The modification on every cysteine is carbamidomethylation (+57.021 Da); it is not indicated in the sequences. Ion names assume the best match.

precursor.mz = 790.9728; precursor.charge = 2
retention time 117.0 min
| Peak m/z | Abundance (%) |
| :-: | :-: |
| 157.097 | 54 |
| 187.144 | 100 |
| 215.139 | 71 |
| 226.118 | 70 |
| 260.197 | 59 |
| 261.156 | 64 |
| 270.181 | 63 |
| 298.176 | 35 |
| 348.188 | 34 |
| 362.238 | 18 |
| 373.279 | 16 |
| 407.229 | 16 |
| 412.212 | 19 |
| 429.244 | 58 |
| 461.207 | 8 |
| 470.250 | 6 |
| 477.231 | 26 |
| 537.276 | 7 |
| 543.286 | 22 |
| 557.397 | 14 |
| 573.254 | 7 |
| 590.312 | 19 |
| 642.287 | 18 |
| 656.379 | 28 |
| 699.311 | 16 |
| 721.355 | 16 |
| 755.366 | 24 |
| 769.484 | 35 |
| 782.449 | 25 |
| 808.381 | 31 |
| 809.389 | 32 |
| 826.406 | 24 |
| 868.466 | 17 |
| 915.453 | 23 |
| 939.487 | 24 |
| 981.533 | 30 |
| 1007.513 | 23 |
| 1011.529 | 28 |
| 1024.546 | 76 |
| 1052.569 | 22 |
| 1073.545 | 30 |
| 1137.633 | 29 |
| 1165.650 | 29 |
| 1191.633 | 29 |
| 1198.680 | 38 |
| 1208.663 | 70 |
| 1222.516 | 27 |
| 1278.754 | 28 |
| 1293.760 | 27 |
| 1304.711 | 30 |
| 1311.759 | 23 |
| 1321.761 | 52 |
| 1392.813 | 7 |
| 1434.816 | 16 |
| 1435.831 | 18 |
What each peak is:
b9: 1024.546
b11: 1208.663
b2: 270.181
y2: 260.197
b1: 157.097
b12: 1321.761
y11: 1198.680
b12-NH3: 1304.711
b11-NH3: 1191.633
b10: 1137.633
y12++: 656.379
y12-H2O: 1293.760
parent-NH3++: 782.449
y12: 1311.759
b9-NH3: 1007.513
b13 iso1: 1435.831
y3: 373.279
b13: 1434.816
y5: 557.397
Candidate: [+43.0058]-LILGPDRTDIALLK
Estimated confidence: likely
Precursor neutral mass: 1579.931 Da

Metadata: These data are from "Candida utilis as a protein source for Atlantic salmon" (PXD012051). Species: Salmo salar. Sample conditions: material: blood plasma. The peptides come from proteins digested with trypsin. MS instrument: Q Exactive.